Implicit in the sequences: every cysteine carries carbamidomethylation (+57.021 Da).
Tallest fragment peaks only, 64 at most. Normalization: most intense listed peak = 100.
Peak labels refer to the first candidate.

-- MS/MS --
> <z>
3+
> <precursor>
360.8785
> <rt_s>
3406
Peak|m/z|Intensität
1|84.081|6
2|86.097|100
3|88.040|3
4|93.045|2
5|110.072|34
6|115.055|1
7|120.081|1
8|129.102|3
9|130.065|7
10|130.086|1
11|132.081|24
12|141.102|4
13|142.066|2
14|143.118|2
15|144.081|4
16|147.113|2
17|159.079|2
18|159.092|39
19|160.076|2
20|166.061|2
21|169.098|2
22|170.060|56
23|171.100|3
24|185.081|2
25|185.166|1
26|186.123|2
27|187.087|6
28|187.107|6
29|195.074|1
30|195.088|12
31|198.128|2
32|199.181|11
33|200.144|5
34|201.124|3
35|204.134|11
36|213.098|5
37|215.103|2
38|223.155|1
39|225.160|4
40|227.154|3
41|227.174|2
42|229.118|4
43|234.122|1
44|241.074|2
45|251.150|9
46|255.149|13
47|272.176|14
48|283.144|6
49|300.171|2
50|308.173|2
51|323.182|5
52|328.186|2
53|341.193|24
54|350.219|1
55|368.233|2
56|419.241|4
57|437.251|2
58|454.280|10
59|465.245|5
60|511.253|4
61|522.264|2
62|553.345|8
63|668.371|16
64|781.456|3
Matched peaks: 84.081 = immonium K-NH3; 86.097 = immonium L/I; 88.040 = immonium D; 110.072 = immonium H; 129.102 = y1-H2O+; 130.086 = y1-NH3+; 147.113 = y1+; 159.092 = immonium W; 171.100 = y3++; 186.123 = y2-H2O+; 187.107 = y2-NH3+; 195.088 = int. HG; 199.181 = int. IL-CO; 201.124 = int. LD-CO; 204.134 = y2+; 215.103 = int. DV; 223.155 = int. LH-CO; 227.174 = int. IL; 229.118 = int. LD; 251.150 = int. LH; 272.176 = a2+; 300.171 = b2+; 308.173 = int. LHG; 323.182 = y3-H2O+; 328.186 = int. LDV; 341.193 = y3+; 350.219 = int. VLH; 437.251 = y4-NH3+; 454.280 = y4+; 465.245 = int. DVLH; 553.345 = y5+; 668.371 = y6+; 781.456 = y7+
First choice: WILDVLHGK (very strong)
Modified residues: none; Calculated mass: 1079.6128 Da; Bonds covered: 7 of 8

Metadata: The runs appear to be proteomic (1 µg total) injections of what may be sand samples, possibly extracted with acetic acid. They fall into two groups (e1 and e2) with three runs each. Apparently 1 µg total protein injected on a Q Exactive with a 12 cm column at room temperature; acetic acid may have been used in extraction. The protein sample was treated with trypsin for digestion. For these spectra the fragmentation method was HCD.